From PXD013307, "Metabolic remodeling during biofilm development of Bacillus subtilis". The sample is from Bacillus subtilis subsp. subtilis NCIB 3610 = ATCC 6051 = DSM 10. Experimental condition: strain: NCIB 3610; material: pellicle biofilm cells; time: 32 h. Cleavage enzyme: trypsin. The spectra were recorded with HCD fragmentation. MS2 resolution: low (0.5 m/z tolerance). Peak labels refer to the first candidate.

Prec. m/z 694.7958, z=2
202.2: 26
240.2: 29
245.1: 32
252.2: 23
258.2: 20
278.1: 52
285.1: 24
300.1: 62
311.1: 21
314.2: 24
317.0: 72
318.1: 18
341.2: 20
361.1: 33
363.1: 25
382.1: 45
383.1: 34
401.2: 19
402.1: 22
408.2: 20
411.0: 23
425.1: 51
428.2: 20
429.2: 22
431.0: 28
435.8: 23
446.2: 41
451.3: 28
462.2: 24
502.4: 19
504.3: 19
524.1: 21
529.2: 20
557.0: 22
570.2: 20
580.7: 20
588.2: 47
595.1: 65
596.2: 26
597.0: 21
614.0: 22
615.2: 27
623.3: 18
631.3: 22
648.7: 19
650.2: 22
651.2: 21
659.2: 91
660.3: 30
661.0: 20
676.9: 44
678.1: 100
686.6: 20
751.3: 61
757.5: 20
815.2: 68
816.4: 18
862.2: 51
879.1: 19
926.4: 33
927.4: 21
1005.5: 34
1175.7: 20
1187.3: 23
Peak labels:
ion	m/z
y2	278.1
y3	425.1
y4	588.2
y5	659.2
y7	815.2
y7^2	408.2
y10	1187.3
b3	317.0
b4	446.2
b6	631.3
y4-18	570.2
y5 isotope	660.3
y7 isotope	816.4
Best candidate: SNDEQGVAYM[Oxidation]MK (75%); SNDEQGVAYMM[Oxidation]K (25%)
Taxon: Bacillus subtilis